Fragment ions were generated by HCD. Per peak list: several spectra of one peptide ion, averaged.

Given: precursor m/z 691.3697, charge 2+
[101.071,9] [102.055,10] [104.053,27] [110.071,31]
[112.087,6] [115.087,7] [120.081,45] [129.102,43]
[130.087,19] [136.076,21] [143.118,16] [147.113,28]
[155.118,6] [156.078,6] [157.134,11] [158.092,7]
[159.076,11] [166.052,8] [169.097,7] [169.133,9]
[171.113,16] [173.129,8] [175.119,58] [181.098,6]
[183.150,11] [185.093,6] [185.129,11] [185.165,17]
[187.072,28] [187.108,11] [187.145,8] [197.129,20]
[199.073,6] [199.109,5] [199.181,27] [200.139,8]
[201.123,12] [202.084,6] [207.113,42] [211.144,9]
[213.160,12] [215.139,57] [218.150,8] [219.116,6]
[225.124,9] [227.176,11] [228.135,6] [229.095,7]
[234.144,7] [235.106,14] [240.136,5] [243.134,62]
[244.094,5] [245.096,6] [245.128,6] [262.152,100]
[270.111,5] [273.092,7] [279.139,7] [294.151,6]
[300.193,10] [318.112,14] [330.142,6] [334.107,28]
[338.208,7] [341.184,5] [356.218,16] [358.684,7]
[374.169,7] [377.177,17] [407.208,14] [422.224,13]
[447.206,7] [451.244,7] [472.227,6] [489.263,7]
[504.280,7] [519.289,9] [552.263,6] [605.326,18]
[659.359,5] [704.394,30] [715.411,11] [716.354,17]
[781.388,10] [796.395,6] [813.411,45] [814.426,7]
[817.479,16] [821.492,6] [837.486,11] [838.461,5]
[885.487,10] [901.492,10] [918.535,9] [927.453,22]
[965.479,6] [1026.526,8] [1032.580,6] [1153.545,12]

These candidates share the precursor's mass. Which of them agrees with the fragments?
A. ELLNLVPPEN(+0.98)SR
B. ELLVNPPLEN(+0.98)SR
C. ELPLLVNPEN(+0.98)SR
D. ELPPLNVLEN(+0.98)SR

Option B: ELLVNPPLEN(+0.98)SR. Tally of matched b and y ions: 6 for A, 11 for B, 4 for C and 4 for D.

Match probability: 0.99
Peaks accounted for: a1 at 102.06, R-NH3 immonium at 112.09, y1-NH3 at 158.09, y1 at 175.12, a2 at 215.14, b2-H2O at 225.12, b2 at 243.13, y2 at 262.15, b3-H2O at 338.21, b3 at 356.22, y6++ at 358.68, y3 at 377.18, y7++ at 407.21, internal PPLEN(+0.98) at 552.26, y6 at 716.35, y7 at 813.41, y7 isotope at 814.43, y8 at 927.45, y9 at 1026.53